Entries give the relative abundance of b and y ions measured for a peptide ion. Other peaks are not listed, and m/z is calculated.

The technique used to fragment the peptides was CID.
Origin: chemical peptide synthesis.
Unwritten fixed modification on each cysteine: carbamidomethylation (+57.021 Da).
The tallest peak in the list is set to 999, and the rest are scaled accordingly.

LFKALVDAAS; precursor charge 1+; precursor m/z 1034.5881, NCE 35
m/z: 363.151 Int.: 1 = y4
m/z: 389.255 Int.: 6 = b3
m/z: 460.292 Int.: 30 = b4
m/z: 462.219 Int.: 3 = y5
m/z: 573.376 Int.: 64 = b5
m/z: 575.304 Int.: 12 = y6
m/z: 646.341 Int.: 28 = y7
m/z: 672.444 Int.: 256 = b6
m/z: 774.436 Int.: 49 = y8
m/z: 787.471 Int.: 193 = b7
m/z: 858.508 Int.: 382 = b8
m/z: 921.504 Int.: 5 = y9
m/z: 929.545 Int.: 999 = b9

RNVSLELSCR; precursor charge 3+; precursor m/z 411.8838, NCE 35
m/z: 136.079 Int.: 27 = b2²⁺
m/z: 168.078 Int.: 4 = y2²⁺
m/z: 175.119 Int.: 86 = y1
m/z: 211.594 Int.: 53 = y3²⁺
m/z: 229.130 Int.: 56 = b4²⁺
m/z: 268.136 Int.: 386 = y4²⁺
m/z: 271.151 Int.: 26 = b2
m/z: 285.672 Int.: 99 = b5²⁺
m/z: 332.658 Int.: 247 = y5²⁺
m/z: 335.150 Int.: 144 = y2
m/z: 350.193 Int.: 755 = b6²⁺
m/z: 370.220 Int.: 111 = b3
m/z: 389.200 Int.: 236 = y6²⁺
m/z: 406.735 Int.: 16 = b7²⁺
m/z: 422.182 Int.: 999 = y3
m/z: 432.716 Int.: 39 = y7²⁺
m/z: 450.251 Int.: 190 = b8²⁺
m/z: 457.252 Int.: 277 = b4
m/z: 482.250 Int.: 32 = y8²⁺
m/z: 530.266 Int.: 50 = b9²⁺
m/z: 535.266 Int.: 696 = y4
m/z: 539.271 Int.: 31 = y9²⁺
m/z: 570.336 Int.: 427 = b5
m/z: 664.308 Int.: 185 = y5
m/z: 699.378 Int.: 561 = b6
m/z: 777.392 Int.: 16 = y6
m/z: 812.462 Int.: 21 = b7
m/z: 899.495 Int.: 1 = b8

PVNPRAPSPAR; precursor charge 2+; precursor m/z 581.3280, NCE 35
m/z: 175.119 Int.: 224 = y1
m/z: 197.128 Int.: 169 = b2
m/z: 246.156 Int.: 19 = y2
m/z: 264.150 Int.: 16 = y5²⁺
m/z: 311.171 Int.: 344 = b3
m/z: 318.185 Int.: 6 = b6²⁺
m/z: 343.209 Int.: 101 = y3
m/z: 377.720 Int.: 17 = y7²⁺
m/z: 408.224 Int.: 32 = b4
m/z: 410.227 Int.: 36 = b8²⁺
m/z: 426.246 Int.: 688 = y8²⁺
m/z: 430.241 Int.: 53 = y4
m/z: 483.267 Int.: 251 = y9²⁺
m/z: 494.272 Int.: 65 = b10²⁺
m/z: 527.294 Int.: 539 = y5
m/z: 532.802 Int.: 126 = y10²⁺
m/z: 564.325 Int.: 570 = b5
m/z: 598.331 Int.: 556 = y6
m/z: 635.362 Int.: 140 = b6
m/z: 732.415 Int.: 28 = b7
m/z: 754.432 Int.: 20 = y7
m/z: 819.447 Int.: 236 = b8
m/z: 851.485 Int.: 76 = y8
m/z: 916.500 Int.: 26 = b9
m/z: 965.528 Int.: 27 = y9
m/z: 987.537 Int.: 999 = b10
m/z: 1064.596 Int.: 4 = y10

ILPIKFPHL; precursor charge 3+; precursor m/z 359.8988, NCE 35
m/z: 132.102 Int.: 2 = y1
m/z: 135.084 Int.: 1 = y2²⁺
m/z: 227.175 Int.: 136 = b2
m/z: 257.145 Int.: 6 = y4²⁺
m/z: 269.161 Int.: 1 = y2
m/z: 283.207 Int.: 1 = b5²⁺
m/z: 321.192 Int.: 1 = y5²⁺
m/z: 324.228 Int.: 2 = b3
m/z: 366.214 Int.: 3 = y3
m/z: 377.734 Int.: 2 = y6²⁺
m/z: 405.268 Int.: 1 = b7²⁺
m/z: 426.261 Int.: 999 = y7²⁺
m/z: 437.312 Int.: 1 = b4
m/z: 473.797 Int.: 6 = b8²⁺
m/z: 482.803 Int.: 60 = y8²⁺
m/z: 513.282 Int.: 4 = y4
m/z: 565.407 Int.: 1 = b5
m/z: 641.377 Int.: 8 = y5
m/z: 754.461 Int.: 1 = y6
m/z: 809.528 Int.: 1 = b7
m/z: 851.514 Int.: 1 = y7

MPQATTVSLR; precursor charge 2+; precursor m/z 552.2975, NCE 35
m/z: 175.119 Int.: 21 = y1
m/z: 229.101 Int.: 45 = b2
m/z: 288.179 Int.: 45 = y5²⁺
m/z: 288.203 Int.: 45 = y2
m/z: 338.703 Int.: 22 = y6²⁺
m/z: 357.159 Int.: 75 = b3
m/z: 374.222 Int.: 185 = y7²⁺
m/z: 375.235 Int.: 194 = y3
m/z: 428.196 Int.: 133 = b4
m/z: 438.251 Int.: 88 = y8²⁺
m/z: 474.303 Int.: 123 = y4
m/z: 486.777 Int.: 999 = y9²⁺
m/z: 529.244 Int.: 129 = b5
m/z: 575.351 Int.: 170 = y5
m/z: 630.292 Int.: 20 = b6
m/z: 676.399 Int.: 294 = y6
m/z: 729.360 Int.: 43 = b7
m/z: 747.436 Int.: 367 = y7
m/z: 816.392 Int.: 15 = b8
m/z: 875.495 Int.: 227 = y8
m/z: 929.476 Int.: 15 = b9
m/z: 972.547 Int.: 144 = y9